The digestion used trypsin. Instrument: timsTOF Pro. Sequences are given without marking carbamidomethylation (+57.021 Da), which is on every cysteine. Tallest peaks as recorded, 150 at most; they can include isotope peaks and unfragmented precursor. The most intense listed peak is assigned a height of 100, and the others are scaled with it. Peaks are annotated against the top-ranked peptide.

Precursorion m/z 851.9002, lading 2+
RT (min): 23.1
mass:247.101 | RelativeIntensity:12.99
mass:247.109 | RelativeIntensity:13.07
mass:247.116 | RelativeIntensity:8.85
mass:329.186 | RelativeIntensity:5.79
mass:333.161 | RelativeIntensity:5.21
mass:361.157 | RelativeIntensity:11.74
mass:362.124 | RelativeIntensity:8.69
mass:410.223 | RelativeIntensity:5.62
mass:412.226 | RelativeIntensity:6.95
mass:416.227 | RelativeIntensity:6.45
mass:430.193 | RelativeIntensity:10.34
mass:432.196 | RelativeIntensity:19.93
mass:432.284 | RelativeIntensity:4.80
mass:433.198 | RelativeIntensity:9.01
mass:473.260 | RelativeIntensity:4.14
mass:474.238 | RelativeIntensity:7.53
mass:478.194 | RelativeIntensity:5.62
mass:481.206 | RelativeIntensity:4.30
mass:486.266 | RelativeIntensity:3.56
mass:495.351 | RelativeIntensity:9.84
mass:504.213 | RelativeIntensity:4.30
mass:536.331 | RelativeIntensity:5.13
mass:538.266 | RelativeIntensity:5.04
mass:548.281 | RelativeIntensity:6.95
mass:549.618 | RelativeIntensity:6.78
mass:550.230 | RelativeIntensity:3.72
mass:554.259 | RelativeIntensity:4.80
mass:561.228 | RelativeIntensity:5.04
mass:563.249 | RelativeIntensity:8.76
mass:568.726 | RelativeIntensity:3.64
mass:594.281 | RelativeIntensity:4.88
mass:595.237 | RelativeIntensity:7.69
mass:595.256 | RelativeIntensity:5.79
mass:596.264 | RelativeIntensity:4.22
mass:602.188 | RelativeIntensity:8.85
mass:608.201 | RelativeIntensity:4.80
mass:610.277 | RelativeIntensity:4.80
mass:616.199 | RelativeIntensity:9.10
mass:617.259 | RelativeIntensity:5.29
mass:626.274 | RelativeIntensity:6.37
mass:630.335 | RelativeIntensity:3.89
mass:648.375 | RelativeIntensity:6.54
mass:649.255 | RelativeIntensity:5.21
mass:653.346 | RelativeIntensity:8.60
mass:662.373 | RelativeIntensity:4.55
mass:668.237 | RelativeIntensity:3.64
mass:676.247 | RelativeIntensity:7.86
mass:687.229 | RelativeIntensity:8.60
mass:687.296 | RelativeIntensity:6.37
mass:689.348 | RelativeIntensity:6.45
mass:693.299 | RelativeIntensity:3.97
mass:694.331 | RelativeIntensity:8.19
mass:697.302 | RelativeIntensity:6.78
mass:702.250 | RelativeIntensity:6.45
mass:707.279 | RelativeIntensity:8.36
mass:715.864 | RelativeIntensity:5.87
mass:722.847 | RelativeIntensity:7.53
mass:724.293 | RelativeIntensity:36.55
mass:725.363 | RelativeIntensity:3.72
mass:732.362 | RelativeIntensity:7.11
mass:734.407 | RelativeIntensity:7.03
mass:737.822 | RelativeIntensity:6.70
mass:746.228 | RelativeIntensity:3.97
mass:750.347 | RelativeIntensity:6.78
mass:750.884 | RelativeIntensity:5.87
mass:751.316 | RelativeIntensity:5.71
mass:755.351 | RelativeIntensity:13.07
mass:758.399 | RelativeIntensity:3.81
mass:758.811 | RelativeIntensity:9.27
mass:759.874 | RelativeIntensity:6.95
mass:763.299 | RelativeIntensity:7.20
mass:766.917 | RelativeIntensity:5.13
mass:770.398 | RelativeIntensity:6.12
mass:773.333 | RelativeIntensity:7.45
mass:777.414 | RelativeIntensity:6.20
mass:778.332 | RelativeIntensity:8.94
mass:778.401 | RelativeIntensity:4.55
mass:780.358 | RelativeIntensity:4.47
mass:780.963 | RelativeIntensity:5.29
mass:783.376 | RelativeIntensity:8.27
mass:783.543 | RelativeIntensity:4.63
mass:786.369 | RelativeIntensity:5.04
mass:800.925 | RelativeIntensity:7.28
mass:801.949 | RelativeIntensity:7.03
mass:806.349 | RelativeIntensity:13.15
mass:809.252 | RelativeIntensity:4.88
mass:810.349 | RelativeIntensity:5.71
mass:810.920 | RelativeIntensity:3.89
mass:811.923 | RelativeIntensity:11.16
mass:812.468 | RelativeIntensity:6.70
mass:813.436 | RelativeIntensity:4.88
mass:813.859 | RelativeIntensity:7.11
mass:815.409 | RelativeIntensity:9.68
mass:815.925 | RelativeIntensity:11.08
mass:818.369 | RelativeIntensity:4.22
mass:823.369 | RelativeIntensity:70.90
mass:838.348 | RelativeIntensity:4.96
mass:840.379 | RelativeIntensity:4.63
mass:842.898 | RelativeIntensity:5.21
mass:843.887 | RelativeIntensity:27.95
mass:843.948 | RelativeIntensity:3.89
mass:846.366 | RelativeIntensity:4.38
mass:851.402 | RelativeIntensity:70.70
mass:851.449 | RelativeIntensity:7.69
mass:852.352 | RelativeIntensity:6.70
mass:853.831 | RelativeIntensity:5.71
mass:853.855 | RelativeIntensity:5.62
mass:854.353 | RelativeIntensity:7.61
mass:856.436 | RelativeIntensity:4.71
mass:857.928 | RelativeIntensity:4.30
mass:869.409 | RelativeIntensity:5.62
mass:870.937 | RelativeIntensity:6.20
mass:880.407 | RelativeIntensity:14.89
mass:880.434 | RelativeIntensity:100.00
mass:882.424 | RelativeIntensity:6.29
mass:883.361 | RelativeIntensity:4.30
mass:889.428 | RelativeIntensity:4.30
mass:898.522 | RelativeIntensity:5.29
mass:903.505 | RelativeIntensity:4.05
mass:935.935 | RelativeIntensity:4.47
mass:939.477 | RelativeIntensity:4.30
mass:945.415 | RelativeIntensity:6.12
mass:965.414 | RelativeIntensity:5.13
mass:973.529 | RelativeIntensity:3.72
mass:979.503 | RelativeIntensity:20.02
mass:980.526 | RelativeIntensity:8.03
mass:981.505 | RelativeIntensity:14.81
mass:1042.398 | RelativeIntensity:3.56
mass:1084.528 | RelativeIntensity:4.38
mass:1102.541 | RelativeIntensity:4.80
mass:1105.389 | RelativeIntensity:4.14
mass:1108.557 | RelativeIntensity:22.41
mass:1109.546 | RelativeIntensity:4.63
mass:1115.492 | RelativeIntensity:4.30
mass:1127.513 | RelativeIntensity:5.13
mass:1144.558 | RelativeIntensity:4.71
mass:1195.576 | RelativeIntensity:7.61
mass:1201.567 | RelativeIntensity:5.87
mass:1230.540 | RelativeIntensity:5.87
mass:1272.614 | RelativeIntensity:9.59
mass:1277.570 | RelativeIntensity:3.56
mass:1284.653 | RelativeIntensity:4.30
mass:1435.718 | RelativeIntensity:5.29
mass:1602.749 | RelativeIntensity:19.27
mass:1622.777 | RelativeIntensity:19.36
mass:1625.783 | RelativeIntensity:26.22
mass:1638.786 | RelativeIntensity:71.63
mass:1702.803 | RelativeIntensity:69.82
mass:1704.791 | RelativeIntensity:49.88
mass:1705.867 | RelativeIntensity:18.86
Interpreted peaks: 416.23 y4 | 783.38 y7 +FYG | 880.43 y8 +P | 979.50 y9 +V | 1108.56 y10 +E | 247.11 b2 +VM(+15.99) | 361.16 b3 +N | 432.20 b4 +A | 595.26 b5 +Y | 724.29 b6 +E | 823.37 b7 +V | 1230.54 b10 +PFY | 707.28 b6-NH3 | 806.35 b7-NH3 | 333.16 a3 | 842.90 precursor-H2O 2+ | 1702.80 precursor | 478.19 int(NAYE) | 433.20 b4 isotope | 596.26 b5 isotope
Peptide matches:
- VM(+15.99)NAYEVPFYGSGPR [near certain, 99%]
PTMs: oxidation on M2 | Formula: C77H111N19O23S | Calculated mass: 1701.7821 Da | Mass error: +2.2 ppm | Explained intensity: 29% | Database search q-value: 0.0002 | Protein match: protein-disulfide reductase (PBANKA_0820200, A0A509AL09) | Position in protein: 143-157 | Taxon: Plasmodium berghei